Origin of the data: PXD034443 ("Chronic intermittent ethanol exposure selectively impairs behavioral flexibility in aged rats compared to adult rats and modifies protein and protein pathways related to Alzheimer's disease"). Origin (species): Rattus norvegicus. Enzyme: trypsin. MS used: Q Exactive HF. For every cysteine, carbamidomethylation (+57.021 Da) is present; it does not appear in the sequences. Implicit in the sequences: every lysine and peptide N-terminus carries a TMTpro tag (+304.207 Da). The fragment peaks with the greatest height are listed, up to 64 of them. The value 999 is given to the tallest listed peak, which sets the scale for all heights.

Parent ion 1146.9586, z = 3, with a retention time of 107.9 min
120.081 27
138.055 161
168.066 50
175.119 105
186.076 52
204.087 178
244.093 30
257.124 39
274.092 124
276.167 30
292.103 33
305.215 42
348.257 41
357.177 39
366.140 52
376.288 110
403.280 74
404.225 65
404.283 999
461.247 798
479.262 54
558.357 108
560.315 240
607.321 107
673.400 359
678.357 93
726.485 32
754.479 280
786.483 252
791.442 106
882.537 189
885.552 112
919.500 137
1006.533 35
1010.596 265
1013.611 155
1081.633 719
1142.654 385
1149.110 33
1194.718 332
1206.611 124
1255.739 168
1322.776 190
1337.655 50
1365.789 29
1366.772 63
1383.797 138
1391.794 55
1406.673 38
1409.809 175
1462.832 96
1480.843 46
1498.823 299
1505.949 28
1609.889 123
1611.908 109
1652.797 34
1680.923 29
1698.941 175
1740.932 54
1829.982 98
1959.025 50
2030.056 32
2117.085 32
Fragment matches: 175.119 (y_1), 244.093 (int. DQ), 257.124 (int. QQ), 276.167 (y_2), 305.215 (cleaved tag), 357.177 (int. LDQ), 376.288 (a_1), 404.225 (y_4), 404.283 (b_1), 461.247 (y_5), 479.262 (int. PGPVQ), 558.357 (b_3), 560.315 (y_6), 607.321 (int. PGPVQQ), 673.400 (y_7), 726.485 (a_5), 754.479 (b_5), 786.483 (y_8), 882.537 (b_6), 885.552 (y_9), 1006.533 (y_19-H2O++), 1010.596 (b_7), 1013.611 (y_10), 1081.633 (b_8), 1142.654 (y_11), 1194.718 (b_9), 1255.739 (y_12), 1322.776 (b_10), 1365.789 (y_13-H2O), 1366.772 (y_13-NH3), 1383.797 (y_13), 1391.794 (b_11-H2O), 1409.809 (b_11), 1462.832 (b_12-H2O), 1480.843 (b_12), 1498.823 (y_14), 1609.889 (b_13), 1611.908 (y_15), 1680.923 (y_16-H2O), 1698.941 (y_16), 1740.932 (b_14), 1829.982 (y_17), 1959.025 (y_18), 2030.056 (y_19), 2117.085 (y_20)
Ranking:
1. VPGPVQQALQSAEMSLDQIEQVILVGGATR (0.99)
Modified residues: only the fixed ones | Explained intensity: 85% | Bonds covered: 26 of 29 | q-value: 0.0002 | Species: Rattus norvegicus | Residues whose order the peaks leave open: P2-G3, P4-V5, G27-A28